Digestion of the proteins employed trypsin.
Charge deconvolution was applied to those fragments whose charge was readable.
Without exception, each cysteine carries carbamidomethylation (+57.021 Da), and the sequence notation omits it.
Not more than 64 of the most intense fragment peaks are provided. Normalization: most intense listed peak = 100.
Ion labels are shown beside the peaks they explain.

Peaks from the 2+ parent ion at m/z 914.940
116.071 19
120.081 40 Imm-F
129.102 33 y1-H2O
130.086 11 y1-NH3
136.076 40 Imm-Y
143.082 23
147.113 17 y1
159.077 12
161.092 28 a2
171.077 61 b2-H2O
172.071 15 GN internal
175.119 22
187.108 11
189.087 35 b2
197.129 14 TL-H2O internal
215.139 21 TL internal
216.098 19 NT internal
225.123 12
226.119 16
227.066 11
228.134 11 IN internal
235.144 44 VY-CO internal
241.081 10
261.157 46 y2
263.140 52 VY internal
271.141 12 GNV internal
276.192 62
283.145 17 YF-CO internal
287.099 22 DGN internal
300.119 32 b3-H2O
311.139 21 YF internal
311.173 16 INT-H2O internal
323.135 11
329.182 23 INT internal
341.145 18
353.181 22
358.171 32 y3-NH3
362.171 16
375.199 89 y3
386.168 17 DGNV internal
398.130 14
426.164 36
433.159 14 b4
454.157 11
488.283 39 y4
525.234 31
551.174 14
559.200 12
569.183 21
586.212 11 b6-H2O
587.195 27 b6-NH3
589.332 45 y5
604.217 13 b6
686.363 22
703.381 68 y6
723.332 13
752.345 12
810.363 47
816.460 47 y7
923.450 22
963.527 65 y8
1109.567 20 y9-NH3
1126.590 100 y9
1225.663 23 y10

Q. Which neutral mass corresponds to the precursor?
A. (m/z − 1.00728) × 2 = 1827.865 Da.

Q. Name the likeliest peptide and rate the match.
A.
- STEDGNVYFINTLNNK [99%]

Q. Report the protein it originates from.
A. WW domain-containing oxidoreductase (SFRICE_018890, A0A2H1X0A6, Spodoptera frugiperda), residues 61 to 76 (not unique: other genes encoding it, 1).

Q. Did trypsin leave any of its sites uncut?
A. No.

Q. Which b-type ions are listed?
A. b2, b4 and b6.